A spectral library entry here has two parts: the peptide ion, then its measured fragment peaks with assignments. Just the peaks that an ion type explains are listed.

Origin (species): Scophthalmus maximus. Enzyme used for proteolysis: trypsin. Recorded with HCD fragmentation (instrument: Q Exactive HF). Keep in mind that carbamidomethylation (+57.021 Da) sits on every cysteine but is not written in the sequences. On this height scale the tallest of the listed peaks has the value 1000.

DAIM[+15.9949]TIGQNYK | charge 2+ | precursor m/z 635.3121
129.102; 257 = y1-H2O+
130.087; 117 = y1-NH3+
136.076; 482 = imm Y
147.113; 278 = y1+
159.077; 173 = a2+
187.072; 330 = b2+
249.092; 119 = internal M[+15.9949]T
300.157; 388 = b3+
310.176; 115 = y2+
424.221; 211 = y3+
447.192; 143 = b4+
476.733; 180 = y8-H2O++
530.223; 180 = b5-H2O+
609.300; 856 = y5+
722.382; 448 = y6+
823.431; 1000 = y7+
906.465; 428 = y8-CH4SO+
952.455; 184 = y8-H2O+
970.469; 712 = y8+
P(correct): 99%

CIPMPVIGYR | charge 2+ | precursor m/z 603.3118
133.043; 37 = a1+
136.076; 12 = imm Y
169.133; 18 = internal PV-CO
175.119; 16 = y1+
197.128; 19 = internal PV
201.105; 155 = internal PM-CO
229.100; 135 = internal PM
246.127; 777 = a2+
274.122; 127 = b2+
352.708; 131 = y6++
395.204; 19 = y3+
418.228; 13 = y7++
466.754; 48 = y8++
508.291; 41 = y4+
607.353; 10 = y5+
704.409; 370 = y6+
835.448; 41 = y7+
915.482; 15 = y8-NH3+
932.502; 1000 = y8+
P(correct): 99%

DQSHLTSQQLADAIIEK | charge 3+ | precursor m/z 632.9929
110.071; 372 = imm H
129.103; 300 = y1-H2O+
147.113; 287 = y1+
389.240; 243 = y3+
440.203; 234 = b8-H2O++
449.209; 164 = b8++
513.238; 329 = b9++
573.360; 213 = y5+
581.272; 162 = b5+
605.294; 296 = b11++
682.316; 302 = b6+
688.391; 424 = y6+
759.426; 1000 = y7+
872.504; 432 = y8+
897.415; 289 = b8+
1025.462; 381 = b9+
P(correct): 99%

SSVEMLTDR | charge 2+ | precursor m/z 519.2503
147.076; 185 = a2+
175.071; 202 = b2+
175.119; 415 = y1+
256.130; 320 = b3-H2O+
391.195; 224 = y3+
504.276; 414 = y4+
647.306; 134 = b6+
746.351; 137 = y6-H2O+
764.360; 1000 = y6+
863.431; 329 = y7+
P(correct): 99%

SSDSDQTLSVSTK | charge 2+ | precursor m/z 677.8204
129.102; 429 = y1-H2O+
147.076; 599 = a2+
147.112; 463 = y1+
157.061; 341 = b2-H2O+
175.071; 714 = b2+
203.066; 264 = internal SD
248.161; 251 = y2+
272.088; 465 = b3-H2O+
290.099; 355 = b3+
335.192; 842 = y3+
434.261; 237 = y4+
521.294; 902 = y5+
634.380; 555 = y6+
735.425; 1000 = y7+
846.464; 273 = y8-NH3+
863.485; 525 = y8+
978.508; 670 = y9+
1065.542; 596 = y10+
1180.573; 601 = y11+
P(correct): 99%